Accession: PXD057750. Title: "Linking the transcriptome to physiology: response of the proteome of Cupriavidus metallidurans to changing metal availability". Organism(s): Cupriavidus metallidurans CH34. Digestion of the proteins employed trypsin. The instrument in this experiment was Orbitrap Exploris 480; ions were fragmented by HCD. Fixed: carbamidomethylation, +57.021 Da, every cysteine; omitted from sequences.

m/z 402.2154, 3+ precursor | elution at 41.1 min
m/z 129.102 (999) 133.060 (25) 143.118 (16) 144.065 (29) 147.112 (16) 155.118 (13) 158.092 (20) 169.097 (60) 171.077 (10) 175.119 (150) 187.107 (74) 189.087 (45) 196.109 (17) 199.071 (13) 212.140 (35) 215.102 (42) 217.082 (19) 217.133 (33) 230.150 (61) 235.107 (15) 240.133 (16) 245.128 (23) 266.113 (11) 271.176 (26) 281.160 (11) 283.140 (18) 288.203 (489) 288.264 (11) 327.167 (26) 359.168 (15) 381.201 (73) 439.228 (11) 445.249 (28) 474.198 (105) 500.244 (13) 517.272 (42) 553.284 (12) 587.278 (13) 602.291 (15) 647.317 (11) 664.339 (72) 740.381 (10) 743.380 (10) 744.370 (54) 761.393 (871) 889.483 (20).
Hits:
* VDTKPFNDIR: 99%
Modified residues: none | Elemental formula: C53H85N15O17 | Calculated monoisotopic mass: 1203.6248 Da | Explained intensity: 64% | Bonds covered: 8 of 9 | From protein: ABC-type dipeptide/oligopeptide/nickel transport system, substrate binding protein (dppA, Q1LEI6)
Peak annotations: 175.12: y1 | 288.20: y2 | 517.27: y4 | 664.34: y5 | 761.39: y6 | 381.20: y6++ | 889.48: y7 | 445.25: y7++ | 553.28: y9++ | 215.10: b2 | 158.09: y1-NH3 | 271.18: y2-NH3 | 500.24: y4-NH3 | 647.32: y5-NH3 | 743.38: y6-H2O | 744.37: y6-NH3 | 187.11: a2 | 189.09: int. DT-CO | 199.07: int. DT-H2O | 212.14: int. TK-H2O | 217.08: int. DT | 217.13: int. PF-CO | 230.15: int. TK | 245.13: int. PF | 359.17: int. PFN | 474.20: int. PFND | 587.28: int. PFNDI